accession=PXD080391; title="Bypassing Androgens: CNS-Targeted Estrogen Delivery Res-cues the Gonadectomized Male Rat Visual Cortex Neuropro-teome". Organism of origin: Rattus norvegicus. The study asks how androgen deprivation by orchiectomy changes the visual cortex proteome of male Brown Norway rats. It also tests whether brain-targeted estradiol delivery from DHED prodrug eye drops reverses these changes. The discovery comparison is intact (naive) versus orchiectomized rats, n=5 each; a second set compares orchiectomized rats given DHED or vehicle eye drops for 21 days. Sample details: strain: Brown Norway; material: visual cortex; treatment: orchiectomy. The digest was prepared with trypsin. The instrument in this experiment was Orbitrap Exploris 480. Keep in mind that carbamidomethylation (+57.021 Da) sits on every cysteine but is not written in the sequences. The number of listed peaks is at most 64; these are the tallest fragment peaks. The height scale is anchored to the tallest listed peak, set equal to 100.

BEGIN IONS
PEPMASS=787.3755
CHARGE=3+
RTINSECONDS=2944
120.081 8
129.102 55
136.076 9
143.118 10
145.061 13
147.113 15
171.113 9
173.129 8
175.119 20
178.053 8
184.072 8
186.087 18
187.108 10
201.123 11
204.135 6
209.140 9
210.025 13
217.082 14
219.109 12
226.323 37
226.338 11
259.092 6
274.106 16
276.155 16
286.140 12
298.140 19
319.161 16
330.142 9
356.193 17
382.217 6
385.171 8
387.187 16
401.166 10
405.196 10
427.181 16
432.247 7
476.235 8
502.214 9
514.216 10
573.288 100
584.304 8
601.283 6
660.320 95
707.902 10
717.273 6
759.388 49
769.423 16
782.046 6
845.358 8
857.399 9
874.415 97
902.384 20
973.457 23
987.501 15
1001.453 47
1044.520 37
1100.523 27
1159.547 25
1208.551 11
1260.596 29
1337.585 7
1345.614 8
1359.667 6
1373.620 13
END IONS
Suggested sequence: GSGQEEEKGVVTN[Deamidated]GLDVSPAEEK, 0.99
Modified residues: deamidation on N13; Precursor error: +0.8 ppm; Share of listed intensity explained: 78%; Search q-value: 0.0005; Neutral mass: 2359.105 Da; Residues whose order the peaks leave open: G1-S2, G3-Q4
Fragment annotation: 129.102: y1-H2O, 143.118: internal GL-CO, 145.061: b2, 147.113: y1, 171.113: internal GL, 173.129: internal VT-CO, 184.072: b3-H2O, 186.087: internal GQ, 187.108: internal VS, 201.123: internal VT, 217.082: internal TN[Deamidated], 259.092: internal EE, 274.106: internal TN[Deamidated]G, 276.155: y2, 286.140: internal N[Deamidated]GL, 298.140: internal PAE, 330.142: b4, 385.171: internal SPAE, 387.187: y3-H2O, 401.166: internal N[Deamidated]GLD, 405.196: y3, 427.181: internal PAEE, 476.235: y4, 573.288: y5, 601.283: b12++, 660.320: y6, 717.273: b7, 759.388: y7, 845.358: b8, 874.415: y8, 902.384: b9, 973.457: a10, 987.501: y9, 1001.453: b10, 1044.520: y10, 1100.523: b11, 1159.547: y11, 1260.596: y12, 1345.614: a14, 1359.667: y13, 1373.620: b14